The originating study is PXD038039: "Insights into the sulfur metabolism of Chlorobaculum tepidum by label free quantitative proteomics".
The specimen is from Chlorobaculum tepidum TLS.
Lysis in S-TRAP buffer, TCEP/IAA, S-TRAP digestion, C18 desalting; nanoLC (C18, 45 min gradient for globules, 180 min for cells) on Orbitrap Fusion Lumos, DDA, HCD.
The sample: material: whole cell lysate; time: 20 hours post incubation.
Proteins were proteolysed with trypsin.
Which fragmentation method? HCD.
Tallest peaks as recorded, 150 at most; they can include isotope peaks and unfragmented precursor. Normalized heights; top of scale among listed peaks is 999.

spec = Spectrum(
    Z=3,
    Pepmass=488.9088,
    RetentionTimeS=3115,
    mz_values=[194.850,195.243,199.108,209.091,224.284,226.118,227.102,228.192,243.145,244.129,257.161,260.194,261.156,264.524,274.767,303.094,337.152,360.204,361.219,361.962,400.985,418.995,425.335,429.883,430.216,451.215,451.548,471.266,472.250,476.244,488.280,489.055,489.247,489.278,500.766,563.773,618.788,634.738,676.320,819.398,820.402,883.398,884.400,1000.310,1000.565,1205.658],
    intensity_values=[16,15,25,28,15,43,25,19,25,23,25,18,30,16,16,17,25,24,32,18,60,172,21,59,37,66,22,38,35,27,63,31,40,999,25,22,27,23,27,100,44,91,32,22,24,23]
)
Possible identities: {"LPENKPYM(ox)DSVR": "90%"}
Mods: oxidation on M8
Molecular formula: C63H101N17O21S
Theoretical neutral mass: 1463.7079 Da
Bond coverage: 4 of 11
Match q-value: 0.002
Species: Chlorobaculum tepidum
Precursor neutral mass: 1463.705 Da
Order not shown by the fragments: P2-K5, P6-M8, S10-R12
Peak annotations: {"257.161": "y2-NH3+", "361.219": "y3+", "451.215": "y11+++", "451.548": "y11+++ M+1", "476.244": "y4+", "618.788": "y10-H2O++", "676.320": "y11++", "819.398": "y7-CH4SO+", "820.402": "y7-CH4SO+ M+1", "883.398": "y7+", "884.400": "y7+ M+1"}